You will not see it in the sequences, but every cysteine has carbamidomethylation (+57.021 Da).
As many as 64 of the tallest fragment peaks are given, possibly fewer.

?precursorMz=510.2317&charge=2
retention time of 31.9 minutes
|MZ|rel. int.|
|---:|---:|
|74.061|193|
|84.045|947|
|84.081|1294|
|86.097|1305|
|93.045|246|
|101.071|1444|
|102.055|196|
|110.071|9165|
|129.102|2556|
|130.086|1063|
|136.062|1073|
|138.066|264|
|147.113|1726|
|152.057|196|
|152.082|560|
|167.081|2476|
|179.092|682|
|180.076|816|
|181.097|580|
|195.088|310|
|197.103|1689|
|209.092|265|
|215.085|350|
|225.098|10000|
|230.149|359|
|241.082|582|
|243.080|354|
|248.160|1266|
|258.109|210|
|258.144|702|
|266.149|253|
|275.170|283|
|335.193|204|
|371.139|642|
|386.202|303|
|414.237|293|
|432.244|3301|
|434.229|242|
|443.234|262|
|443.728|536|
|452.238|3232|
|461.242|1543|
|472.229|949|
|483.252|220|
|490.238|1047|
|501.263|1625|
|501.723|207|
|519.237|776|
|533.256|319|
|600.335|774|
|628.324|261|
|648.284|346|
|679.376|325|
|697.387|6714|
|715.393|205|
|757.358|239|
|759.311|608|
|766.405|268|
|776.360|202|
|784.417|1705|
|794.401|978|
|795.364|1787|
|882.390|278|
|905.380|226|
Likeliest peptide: HSPVS(+79.97)PSTK
Estimated confidence: 0.99
Elemental formula: C40H67N12O17P
Residues whose order the peaks leave open: P3-S5
Interpreted peaks: y1 = 147.11; y2 = 248.16; y3 = 335.19; y4 = 432.24; y7 = 795.36; y8 = 882.39; b2 = 225.10; y1-18 = 129.10; y1-17 = 130.09; y2-18 = 230.15; y4-18 = 414.24; y5-98 = 501.26; y6-98 = 600.34; y7-98 = 697.39; y8-98 = 784.42; b5-98 = 490.24; a2 = 197.10; precursor-98^2 = 461.24; precursor-17^2 = 501.72; imm T = 74.06; imm K-17 = 84.08; imm H = 110.07

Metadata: Species in the dataset: Macaca mulatta and Rattus norvegicus. Recorded for this sample: material: dorsolateral prefrontal cortex; time: 15.5 years of age; age group: young; extract: heat-stable fraction, TiO2 phosphopeptide enrichment. Digestion was done with trypsin. The mass spectrometer used for acquisition was Q Exactive.